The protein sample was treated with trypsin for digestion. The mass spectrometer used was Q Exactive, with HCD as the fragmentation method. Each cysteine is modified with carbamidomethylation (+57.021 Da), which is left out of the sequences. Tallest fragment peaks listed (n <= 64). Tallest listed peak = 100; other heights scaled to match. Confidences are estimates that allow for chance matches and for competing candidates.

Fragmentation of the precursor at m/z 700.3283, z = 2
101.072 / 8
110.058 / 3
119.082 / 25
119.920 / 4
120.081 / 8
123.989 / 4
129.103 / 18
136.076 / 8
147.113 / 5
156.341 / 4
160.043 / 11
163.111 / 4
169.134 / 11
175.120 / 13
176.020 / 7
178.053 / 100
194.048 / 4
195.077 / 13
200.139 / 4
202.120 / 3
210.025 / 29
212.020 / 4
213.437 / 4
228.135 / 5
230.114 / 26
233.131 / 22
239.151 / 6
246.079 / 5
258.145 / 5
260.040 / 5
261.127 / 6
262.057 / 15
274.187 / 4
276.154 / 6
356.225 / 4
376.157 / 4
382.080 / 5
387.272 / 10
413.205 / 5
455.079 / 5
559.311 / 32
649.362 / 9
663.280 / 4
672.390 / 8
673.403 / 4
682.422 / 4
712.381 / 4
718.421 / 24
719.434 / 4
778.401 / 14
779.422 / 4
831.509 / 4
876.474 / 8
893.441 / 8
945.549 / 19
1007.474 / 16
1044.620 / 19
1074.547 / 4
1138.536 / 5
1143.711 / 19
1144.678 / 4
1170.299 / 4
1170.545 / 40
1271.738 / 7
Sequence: TQYNDEFDLVR
Estimated probability: 99%
Calculated mass: 1398.6416 Da
Bond coverage: 8 of 10
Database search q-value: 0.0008
Order taken from the database: T1-Q2, F7-D8
Fragment assignments: y1 175.120; y2 274.187; y3 387.272; y5 649.362; y6 778.401; y7 893.441; y8 1007.474; y9 1170.545; b2 230.114; b3-NH3 376.157; a2 202.120; immonium Q 101.072; immonium F 120.081; immonium Y 136.076
Probably mixed in: KQVVNIPSFIVR, charge 2, m/z 700.42; its peaks: b6 682.422; y6 718.421; y7 831.509; y8 945.549; y9 1044.620